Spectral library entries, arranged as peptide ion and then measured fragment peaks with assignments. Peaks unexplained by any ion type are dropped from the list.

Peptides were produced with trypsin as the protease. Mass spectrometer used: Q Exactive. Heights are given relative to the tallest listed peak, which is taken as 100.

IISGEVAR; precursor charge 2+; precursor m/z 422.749
158.093	2	y1-NH3
171.113	1	int VA
175.120	11	y1
187.072	1	int GE
199.181	43	a2
201.124	2	int IS
227.176	7	b2
229.132	3	y2-NH3
246.157	2	y2
274.104	10	int SGE
328.200	2	y3-NH3
345.226	8	y3
373.173	3	int SGEV
474.267	2	y4
531.291	9	y5
600.312	2	y6-H2O
601.300	2	y6-NH3
618.323	100	y6
713.400	1	y7-H2O
731.407	15	y7
Estimated confidence: 99%